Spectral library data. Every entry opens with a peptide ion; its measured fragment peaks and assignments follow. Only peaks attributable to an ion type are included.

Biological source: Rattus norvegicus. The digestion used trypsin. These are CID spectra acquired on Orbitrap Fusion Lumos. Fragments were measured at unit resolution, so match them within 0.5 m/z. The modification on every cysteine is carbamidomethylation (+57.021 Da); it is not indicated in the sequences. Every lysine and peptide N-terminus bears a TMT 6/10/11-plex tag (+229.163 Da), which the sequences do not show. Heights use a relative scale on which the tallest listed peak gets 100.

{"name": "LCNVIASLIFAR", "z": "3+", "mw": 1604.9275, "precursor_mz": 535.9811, "productMz": [389.2,393.2,445.9,451.1,503.0,503.9,506.4,507.3,530.2,607.5,617.4,619.3,716.3,777.4,890.5], "I": [25,32,19,82,64,20,100,37,53,68,17,18,62,28,19], "assignment": ["y7(2+)","y3","y8(2+)","b6(2+)","b2","b2 iso1","y4","y4 iso1","precursor-H2O(3+)","b9(2+)","b3","y5","b4 or b11(2+)","y7","y8"]}
Posterior probability: 99%

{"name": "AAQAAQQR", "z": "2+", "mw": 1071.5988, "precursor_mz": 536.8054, "productMz": [175.1,273.2,286.2,301.2,344.2,354.2,372.2,414.2,431.2,472.3,500.4,528.0,571.3,573.3,614.4,642.3,701.4,742.4,770.4,772.3,773.2,898.5], "I": [9,11,26,25,5,5,21,5,5,9,48,100,55,21,5,65,21,5,61,59,6,40], "assignment": ["y1","a1","y2-NH3","b1","a2","b2-H2O","b2","y3-NH3","y3","a3","b3","precursor-H2O(2+)","b4","y5","a5","b5","y6","a6","b6","y7","y7 iso1","b7"]}
Posterior probability: 99%

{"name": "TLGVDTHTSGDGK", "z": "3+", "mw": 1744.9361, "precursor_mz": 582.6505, "productMz": [376.2,433.2,465.7,477.3,507.3,516.4,527.8,548.4,549.4,576.7,605.4,657.4,692.3,693.3,715.4,716.4,775.4,793.4,794.5,816.4], "I": [9,18,7,21,30,38,28,12,4,100,17,17,26,4,48,7,5,23,10,10], "assignment": ["y1","y2","y7(2+)","b7(2+)","y8-H2O(2+)","y8(2+)","b8(2+)","y3","y3 iso1","precursor-H2O(3+)","y4","b11(2+)","y5","y5 iso1","b5","b5 iso1","y6-H2O","y6","y6 iso1","b6"]}
Posterior probability: 99%

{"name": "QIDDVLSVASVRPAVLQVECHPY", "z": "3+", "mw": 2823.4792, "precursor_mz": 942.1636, "productMz": [279.3,576.3,586.3,701.4,757.1,800.4,804.3,819.3,849.7,890.7,913.6,947.2,1000.6,1011.1,1045.6,1061.0,1062.6,1081.6,1120.4,1125.5,1170.7,1205.4,1274.1,1312.7], "I": [5,5,14,15,24,8,6,20,49,26,5,10,5,21,4,33,14,5,15,100,4,88,71,6], "assignment": ["y2","y4","b3","b4","b12(2+)","b5","y6","y14-H2O(2+) or y14-NH3(2+)","b21(3+)","b15(2+)","b6","b16(2+)","b7","b17(2+)","y8","b18(2+)","y19(2+)","b8-H2O","y20(2+)","b19(2+)","b9","b20(2+)","b21(2+)","y11"]}
Posterior probability: 99%

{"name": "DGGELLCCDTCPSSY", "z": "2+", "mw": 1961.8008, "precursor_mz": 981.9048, "productMz": [435.2,453.2,588.3,613.2,701.4,714.2,814.4,815.5,829.4,973.1,974.5,1131.3,1134.5,1149.4,1150.5,1249.6,1262.5,1350.6,1375.5,1492.6,1510.7], "I": [3,35,7,12,15,4,43,2,6,3,6,3,9,34,3,5,10,22,5,4,100], "assignment": ["y4-H2O","y4","b4","y5","b5","y6","b6","b6 iso1","y7","precursor-H2O(2+)","b7","y9-H2O","b8","y9","y9 iso1","b9","y10","b10","y11","b11-H2O","b11"]}
Posterior probability: 99%